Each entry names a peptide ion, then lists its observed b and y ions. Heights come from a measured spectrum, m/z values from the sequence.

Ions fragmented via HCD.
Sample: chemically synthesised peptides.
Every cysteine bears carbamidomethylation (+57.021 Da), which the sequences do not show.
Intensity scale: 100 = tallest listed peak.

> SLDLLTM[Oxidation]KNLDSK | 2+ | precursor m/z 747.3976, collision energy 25
• 147.11 [12%] "y1"
• 201.12 [15%] "b2"
• 234.14 [100%] "y2"
• 316.15 [62%] "b3"
• 349.17 [18%] "y3"
• 429.23 [41%] "b4"
• 462.26 [9%] "y4"
• 476.74 [3%] "y8^2"
• 533.28 [9%] "y9^2"
• 542.32 [15%] "b5"
• 576.30 [18%] "y5"
• 589.83 [47%] "y10^2"
• 643.37 [6%] "b6"
• 647.34 [47%] "y11^2"
• 703.88 [6%] "y12^2"
• 704.39 [18%] "y6"
• 790.40 [3%] "b7"
• 851.43 [18%] "y7"
• 918.50 [3%] "b8"
• 952.48 [68%] "y8"
• 1032.54 [6%] "b9"
• 1065.56 [32%] "y9"
• 1145.62 [12%] "b10"
• 1178.64 [9%] "y10"
• 1260.65 [59%] "b11"
• 1293.67 [9%] "y11"
• 1347.68 [6%] "b12"

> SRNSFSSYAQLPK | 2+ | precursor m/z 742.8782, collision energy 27
• 147.11 [6%] "y1"
• 244.14 [3%] "b2"
• 244.17 [85%] "y2"
• 357.25 [13%] "y3"
• 465.21 [6%] "b8^2"
• 500.73 [11%] "b9^2"
• 564.76 [9%] "b10^2"
• 592.28 [3%] "b5"
• 621.30 [8%] "b11^2"
• 669.83 [4%] "b12^2"
• 766.35 [5%] "b7"
• 893.47 [3%] "y8"
• 929.41 [10%] "b8"
• 1000.45 [12%] "b9"
• 1127.57 [3%] "y10"
• 1128.51 [41%] "b10"
• 1241.59 [100%] "b11"

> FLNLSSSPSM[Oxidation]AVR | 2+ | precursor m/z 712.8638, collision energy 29
• 175.12 [8%] "y1"
• 261.16 [34%] "b2"
• 338.68 [2%] "y6^2"
• 345.22 [3%] "y3"
• 375.20 [68%] "b3"
• 488.29 [8%] "b4"
• 525.77 [2%] "y10^2"
• 575.32 [5%] "b5"
• 579.29 [2%] "y5"
• 676.34 [41%] "y6"
• 763.38 [27%] "y7"
• 850.41 [56%] "y8"
• 937.44 [100%] "y9"
• 1050.52 [23%] "y10"
• 1164.57 [28%] "y11"

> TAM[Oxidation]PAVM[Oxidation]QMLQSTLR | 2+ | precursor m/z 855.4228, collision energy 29
• 173.09 [7%] "b2"
• 175.12 [5%] "y1"
• 288.20 [2%] "y2"
• 320.13 [14%] "b3"
• 389.25 [2%] "y3"
• 476.28 [10%] "y4"
• 488.22 [8%] "b5"
• 587.29 [6%] "b6"
• 604.34 [9%] "y5"
• 695.86 [100%] "y12^2"
• 717.43 [11%] "y6"
• 769.38 [27%] "y13^2"
• 848.47 [9%] "y7"
• 976.52 [12%] "y8"
• 1106.50 [2%] "b10"
• 1123.56 [22%] "y9"
• 1222.63 [14%] "y10"
• 1293.67 [5%] "y11"
• 1390.72 [50%] "y12"

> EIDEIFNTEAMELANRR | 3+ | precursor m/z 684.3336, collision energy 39
• 175.12 [97%] "y1"
• 243.13 [20%] "b2"
• 358.16 [20%] "b3"
• 445.24 [8%] "y7^2"
• 480.76 [31%] "y8^2"
• 545.28 [14%] "y9^2"
• 595.80 [18%] "y10^2"
• 652.82 [30%] "y11^2"
• 726.36 [100%] "y12^2"
• 758.43 [11%] "y6"
• 782.90 [38%] "y13^2"
• 847.42 [30%] "y14^2"
• 889.47 [10%] "y7"
• 904.93 [28%] "y15^2"
• 960.50 [15%] "y8"